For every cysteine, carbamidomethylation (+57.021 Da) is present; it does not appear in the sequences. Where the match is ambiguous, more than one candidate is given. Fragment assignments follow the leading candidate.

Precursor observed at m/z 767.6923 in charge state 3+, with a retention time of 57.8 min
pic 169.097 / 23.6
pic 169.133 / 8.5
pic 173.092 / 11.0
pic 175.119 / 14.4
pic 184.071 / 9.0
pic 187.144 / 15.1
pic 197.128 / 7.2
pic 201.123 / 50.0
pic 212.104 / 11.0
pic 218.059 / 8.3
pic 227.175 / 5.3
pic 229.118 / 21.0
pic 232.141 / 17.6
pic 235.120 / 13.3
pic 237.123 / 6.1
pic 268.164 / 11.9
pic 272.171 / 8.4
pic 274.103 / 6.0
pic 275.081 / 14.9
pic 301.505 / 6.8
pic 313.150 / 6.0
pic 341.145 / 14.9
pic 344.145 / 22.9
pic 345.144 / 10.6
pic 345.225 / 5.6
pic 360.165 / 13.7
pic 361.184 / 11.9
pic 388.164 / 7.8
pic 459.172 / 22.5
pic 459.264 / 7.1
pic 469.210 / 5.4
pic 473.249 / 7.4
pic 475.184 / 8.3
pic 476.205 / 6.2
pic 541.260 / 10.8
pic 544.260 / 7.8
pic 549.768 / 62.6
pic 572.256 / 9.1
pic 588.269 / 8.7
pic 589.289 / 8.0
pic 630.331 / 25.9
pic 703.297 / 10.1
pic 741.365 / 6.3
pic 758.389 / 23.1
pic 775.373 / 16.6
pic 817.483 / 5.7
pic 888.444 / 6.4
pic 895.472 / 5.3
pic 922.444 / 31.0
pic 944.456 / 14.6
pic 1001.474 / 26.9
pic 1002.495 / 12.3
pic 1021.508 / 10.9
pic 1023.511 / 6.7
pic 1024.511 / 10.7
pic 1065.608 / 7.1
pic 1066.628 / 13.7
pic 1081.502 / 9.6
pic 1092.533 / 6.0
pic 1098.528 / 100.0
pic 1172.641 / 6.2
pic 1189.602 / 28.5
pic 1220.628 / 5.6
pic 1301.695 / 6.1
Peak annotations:
- y1, 175.119
- y2, 232.141
- y3, 345.225
- y4, 459.264
- y6, 630.331
- y7, 758.389
- y9, 944.456
- y10, 1001.474
- y11, 1098.528
- y11^2+, 549.768
- b2, 229.118
- b3, 344.145
- b4, 459.172
- b5, 572.256
- b6, 703.297
- y7-17, 741.365
- y11-17, 1081.502
- y11-17^2+, 541.260
- a2, 201.123
- a5, 544.260
- internal PGG, 212.104
- internal GC, 218.059
- internal GLP, 268.164
- internal GCG, 275.081
- internal PGGE, 341.145
- internal LGCG, 388.164
- internal DDLM, 475.184
Peptide: DIDDLMLGCGLPGGEQGNNLGR (confident)
Modifications: only the fixed ones
Monoisotopic mass: 2300.0525 Da
Precursor error: +1.1 ppm
Share of listed intensity explained: 59%
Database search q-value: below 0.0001
Source protein: Acetyl-CoA C-acetyltransferase (OGH68_14165, A0ABY6I6G3)
Observed mass: 2300.055 Da
Residues whose order the peaks leave open: D1-I2, L7-L11, G14-E15, G17-N18
Another precursor seems to contribute: ATGDPAVFWLDEGR (2+, m/z 767.37): b2 173.092, y3 361.184, y6 775.373, y7 922.444, y8 1021.508, y10 1189.602

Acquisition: The sample analysed here came from Streptomyces peucetius subsp. caesius. Protease used: trypsin. The mass spectrometer used was Q Exactive HF, with HCD as the fragmentation method.